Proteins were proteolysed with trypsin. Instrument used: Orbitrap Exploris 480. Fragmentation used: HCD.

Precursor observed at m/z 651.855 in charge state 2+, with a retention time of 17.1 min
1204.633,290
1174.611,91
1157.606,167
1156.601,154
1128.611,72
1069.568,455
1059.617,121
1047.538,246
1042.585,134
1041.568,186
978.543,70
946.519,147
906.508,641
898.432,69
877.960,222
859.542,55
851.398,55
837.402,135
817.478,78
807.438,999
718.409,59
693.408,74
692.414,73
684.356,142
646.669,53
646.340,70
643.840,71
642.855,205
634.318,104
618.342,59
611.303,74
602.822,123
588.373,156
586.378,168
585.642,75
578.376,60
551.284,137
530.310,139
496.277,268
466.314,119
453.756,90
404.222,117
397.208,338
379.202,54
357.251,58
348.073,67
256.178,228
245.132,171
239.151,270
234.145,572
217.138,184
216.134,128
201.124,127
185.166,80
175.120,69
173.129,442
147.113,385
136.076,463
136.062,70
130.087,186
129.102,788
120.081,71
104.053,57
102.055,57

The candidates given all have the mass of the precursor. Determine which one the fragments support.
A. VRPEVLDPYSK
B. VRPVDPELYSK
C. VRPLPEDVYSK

Option C: VRPLPEDVYSK. Matched b and y ions stand at 9 for A, 10 for B and 16 for C.

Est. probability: 99%
Ions assigned:
807.438 → b7
129.102 → y1-H2O
906.508 → b8
234.145 → y2
136.076 → immonium Y
1069.568 → b9
147.113 → y1
397.208 → y3
239.151 → b2-NH3
496.277 → y4
1047.538 → y9
256.178 → b2
642.855 → precursor-H2O 2+
130.087 → y1-NH3
1041.568 → a9
1157.606 → b10 13C
1156.601 → b10
837.402 → y7
216.134 → y2-H2O
466.314 → b4
404.222 → b7 2+
453.756 → b8 2+
611.303 → y5
692.414 → b6
1128.611 → a10
102.055 → immonium E
379.202 → y3-H2O